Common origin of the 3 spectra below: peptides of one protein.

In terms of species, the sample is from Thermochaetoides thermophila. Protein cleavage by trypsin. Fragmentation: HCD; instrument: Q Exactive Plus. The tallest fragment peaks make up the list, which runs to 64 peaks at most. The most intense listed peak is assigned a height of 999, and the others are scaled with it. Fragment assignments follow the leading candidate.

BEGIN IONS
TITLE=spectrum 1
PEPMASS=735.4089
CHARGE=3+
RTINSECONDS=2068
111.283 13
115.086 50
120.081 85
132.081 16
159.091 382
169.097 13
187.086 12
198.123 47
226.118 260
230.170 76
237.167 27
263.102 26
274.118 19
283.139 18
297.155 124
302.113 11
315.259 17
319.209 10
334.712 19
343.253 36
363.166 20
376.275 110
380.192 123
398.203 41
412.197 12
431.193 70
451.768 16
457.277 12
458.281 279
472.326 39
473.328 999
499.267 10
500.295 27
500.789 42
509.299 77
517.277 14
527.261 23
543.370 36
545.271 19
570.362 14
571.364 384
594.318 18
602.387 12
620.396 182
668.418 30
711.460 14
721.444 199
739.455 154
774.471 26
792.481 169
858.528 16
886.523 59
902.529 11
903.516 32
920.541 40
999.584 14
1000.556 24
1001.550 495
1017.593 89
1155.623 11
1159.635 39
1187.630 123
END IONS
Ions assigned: Imm-F = 120.081, Imm-W = 159.091, PA internal = 169.097, PQ-CO internal = 198.123, PQ internal = 226.118, whole tag = 230.170, y2++ = 237.167, FD internal = 263.102, DW-CO internal = 274.118, PQA internal = 297.155, DW internal = 302.113, a1 = 315.259, b1 = 343.253, y1 = 376.275, PQAT internal = 398.203, WPQ internal = 412.197, PAFD internal = 431.193, y6-H2O++ = 451.768, b2 = 458.281, y2 = 473.328, y7-H2O++ = 500.295, y7-NH3++ = 500.789, y7++ = 509.299, a3 = 543.370, PQATF internal = 545.271, b3 = 571.364, y3-H2O = 602.387, y3 = 620.396, b4 = 668.418, a5 = 711.460, y4 = 721.444, b5 = 739.455, y5-H2O = 774.471, y5 = 792.481, a6 = 858.528, b6 = 886.523, y6-H2O = 902.529, y6-NH3 = 903.516, y6 = 920.541, y7-H2O = 999.584, b7 = 1001.550, y7 = 1017.593, a8 = 1159.635, b8 = 1187.630
Ranking:
1) (tmt)-IDIPAFDWPQATFPK(tmt), probability 99%

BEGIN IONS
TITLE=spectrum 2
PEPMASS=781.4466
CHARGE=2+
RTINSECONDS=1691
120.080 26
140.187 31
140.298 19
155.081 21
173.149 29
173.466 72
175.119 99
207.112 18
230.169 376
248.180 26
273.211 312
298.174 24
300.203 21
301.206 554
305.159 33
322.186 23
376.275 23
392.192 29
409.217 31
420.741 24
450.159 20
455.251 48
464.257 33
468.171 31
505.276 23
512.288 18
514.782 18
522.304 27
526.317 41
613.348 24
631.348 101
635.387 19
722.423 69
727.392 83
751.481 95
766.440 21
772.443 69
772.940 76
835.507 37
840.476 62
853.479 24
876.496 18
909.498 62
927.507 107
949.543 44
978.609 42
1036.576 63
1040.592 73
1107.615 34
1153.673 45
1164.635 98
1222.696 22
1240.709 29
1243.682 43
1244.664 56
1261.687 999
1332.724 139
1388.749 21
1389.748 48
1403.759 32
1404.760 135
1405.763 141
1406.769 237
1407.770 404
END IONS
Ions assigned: Imm-F = 120.080, PG internal = 155.081, y1 = 175.119, whole tag = 230.169, a1 = 273.211, b1 = 301.206, y2-NH3 = 305.159, y2 = 322.186, y3-NH3 = 392.192, y3 = 409.217, y4-NH3 = 505.276, y4 = 522.304, b4 = 526.317, b5 = 613.348, y12++ = 631.348, y5 = 635.387, y6 = 722.423, b6 = 727.392, prec-H2O++ = 772.443, prec-NH3++ = 772.940, y7 = 835.507, b7 = 840.476, b8-H2O = 909.498, b8 = 927.507, y8 = 949.543, y9 = 1036.576, b9 = 1040.592, y10 = 1107.615, b10 = 1153.673, y11 = 1164.635, b11-H2O = 1222.696, b11 = 1240.709, y12-H2O = 1243.682, y12-NH3 = 1244.664, y12 = 1261.687
Ranking:
1) (tmt)-APGASNLSILSFR, probability 99%

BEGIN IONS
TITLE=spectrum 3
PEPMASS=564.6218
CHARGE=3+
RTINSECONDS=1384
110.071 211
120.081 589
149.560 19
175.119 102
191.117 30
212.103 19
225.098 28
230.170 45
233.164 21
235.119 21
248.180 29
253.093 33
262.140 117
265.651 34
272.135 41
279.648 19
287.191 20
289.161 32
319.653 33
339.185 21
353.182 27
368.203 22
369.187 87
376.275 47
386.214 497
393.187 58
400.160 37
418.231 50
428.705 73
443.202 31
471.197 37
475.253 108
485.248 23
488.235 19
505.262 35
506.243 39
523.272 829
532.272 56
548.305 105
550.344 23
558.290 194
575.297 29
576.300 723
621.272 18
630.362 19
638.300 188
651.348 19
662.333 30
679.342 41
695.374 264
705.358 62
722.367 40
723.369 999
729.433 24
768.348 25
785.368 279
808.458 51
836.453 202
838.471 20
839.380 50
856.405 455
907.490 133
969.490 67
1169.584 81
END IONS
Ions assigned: Imm-H = 110.071, Imm-F = 120.081, y1 = 175.119, PN internal = 212.103, DH-CO internal = 225.098, whole tag = 230.170, HP internal = 235.119, DH internal = 253.093, y4++ = 262.140, y2-NH3 = 272.135, b1 = 287.191, y2 = 289.161, y5++ = 319.653, y3-H2O = 368.203, y3-NH3 = 369.187, y3 = 386.214, y6++ = 393.187, FDH internal = 400.160, b2 = 418.231, y7++ = 428.705, AFDH internal = 471.197, b3 = 475.253, y8++ = 485.248, y4-H2O = 505.262, y4-NH3 = 506.243, y4 = 523.272, a4 = 548.305, b4-H2O = 558.290, b4 = 576.300, y5-NH3 = 621.272, y5 = 638.300, a5 = 695.374, b5-H2O = 705.358, b5 = 723.369, y6-NH3 = 768.348, y6 = 785.368, a6 = 808.458, b6 = 836.453, y7-NH3 = 839.380, y7 = 856.405, b7 = 907.490, y8 = 969.490, b9 = 1169.584
Ranking:
1) (tmt)-GMGTFIAFDHPNR, probability 99%

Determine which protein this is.
4-aminobutyrate aminotransferase (CTHT_0025770, G0S677, Chaetomium thermophilum).

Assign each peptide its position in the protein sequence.
APGASNLSILSFR (212-224), IDIPAFDWPQATFPK (246-260), GMGTFIAFDHPNR (445-457).

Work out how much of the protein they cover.
In residues: 41 of 506, or 8%.